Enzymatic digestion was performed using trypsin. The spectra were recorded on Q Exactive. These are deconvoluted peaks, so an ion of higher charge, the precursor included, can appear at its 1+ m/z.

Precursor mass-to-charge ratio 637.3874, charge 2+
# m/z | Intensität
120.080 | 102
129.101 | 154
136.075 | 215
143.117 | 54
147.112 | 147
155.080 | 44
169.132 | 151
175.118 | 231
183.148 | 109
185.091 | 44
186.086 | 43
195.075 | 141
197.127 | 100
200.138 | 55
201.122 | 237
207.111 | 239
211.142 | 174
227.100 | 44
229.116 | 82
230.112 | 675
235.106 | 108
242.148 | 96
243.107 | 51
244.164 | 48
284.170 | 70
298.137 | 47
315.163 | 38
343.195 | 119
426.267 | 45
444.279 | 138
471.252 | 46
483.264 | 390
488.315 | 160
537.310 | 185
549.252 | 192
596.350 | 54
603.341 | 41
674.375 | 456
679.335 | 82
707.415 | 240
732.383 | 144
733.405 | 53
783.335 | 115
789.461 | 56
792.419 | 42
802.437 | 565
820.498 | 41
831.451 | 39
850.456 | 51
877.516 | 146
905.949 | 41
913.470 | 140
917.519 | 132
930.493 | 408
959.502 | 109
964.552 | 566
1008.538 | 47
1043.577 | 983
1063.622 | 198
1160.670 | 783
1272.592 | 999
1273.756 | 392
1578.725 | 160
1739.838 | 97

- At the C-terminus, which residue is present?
  The residue is lysine (K).

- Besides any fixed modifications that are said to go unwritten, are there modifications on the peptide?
  None to report.

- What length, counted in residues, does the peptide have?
  13 residues.

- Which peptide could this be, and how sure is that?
  IPVSGIGIGPVHK (prob. 0.99)

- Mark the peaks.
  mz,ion
1160.670,y12
964.552,y10
1273.756,parent
707.415,y7
1063.622,y11
537.310,y5
211.142,b2
129.101,y1-18
147.112,y1
877.516,y9
183.148,a2
284.170,y2
820.498,y8
315.163,int(SGIG)

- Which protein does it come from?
  Eukaryotic translation initiation factor 5B (T22I11.2, Q9LPV0), residues 869 to 881 (other genes whose proteins hold it: 19).

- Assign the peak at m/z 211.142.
  m/z 211.142 is labelled b2, which refers to the first 2 residues (IP), charge 1+.